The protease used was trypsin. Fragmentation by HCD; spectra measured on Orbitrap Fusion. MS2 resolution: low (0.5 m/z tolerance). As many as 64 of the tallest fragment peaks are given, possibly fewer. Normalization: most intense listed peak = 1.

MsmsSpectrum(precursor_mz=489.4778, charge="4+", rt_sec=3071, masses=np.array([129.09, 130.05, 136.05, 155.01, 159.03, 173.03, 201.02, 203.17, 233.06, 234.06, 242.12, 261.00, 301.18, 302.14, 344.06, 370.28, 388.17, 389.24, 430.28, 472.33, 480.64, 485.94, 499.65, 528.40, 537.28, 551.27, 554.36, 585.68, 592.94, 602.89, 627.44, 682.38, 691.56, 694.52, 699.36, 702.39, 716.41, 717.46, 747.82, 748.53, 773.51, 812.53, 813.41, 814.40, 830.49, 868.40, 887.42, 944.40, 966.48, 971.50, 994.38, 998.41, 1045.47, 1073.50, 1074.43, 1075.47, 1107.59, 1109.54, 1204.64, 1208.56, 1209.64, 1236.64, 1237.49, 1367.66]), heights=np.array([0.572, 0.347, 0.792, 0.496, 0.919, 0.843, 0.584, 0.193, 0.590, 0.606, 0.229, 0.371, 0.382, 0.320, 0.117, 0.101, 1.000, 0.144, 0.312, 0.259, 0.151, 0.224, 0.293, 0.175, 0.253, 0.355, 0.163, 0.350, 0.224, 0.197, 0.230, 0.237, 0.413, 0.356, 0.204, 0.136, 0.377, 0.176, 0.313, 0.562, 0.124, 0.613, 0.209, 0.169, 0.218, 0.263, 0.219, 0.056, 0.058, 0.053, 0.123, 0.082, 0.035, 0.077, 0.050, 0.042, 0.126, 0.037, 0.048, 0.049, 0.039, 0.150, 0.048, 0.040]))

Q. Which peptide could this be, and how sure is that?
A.
- AEMEIGRYHWMYPGSK (prob. 99%)

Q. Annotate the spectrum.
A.
129.09,y1-H2O+
136.05,immonium Y
159.03,immonium W
173.03,a2+
201.02,b2+
234.06,y2+
388.17,y4+
389.24,y4+ M+1
551.27,y5+
585.68,y14+++
682.38,y6+
691.56,y11++
747.82,y12++
812.53,y13++
868.40,y7+

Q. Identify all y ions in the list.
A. y2, y4, y5, y6, y7, y11, y12, y13 and y14.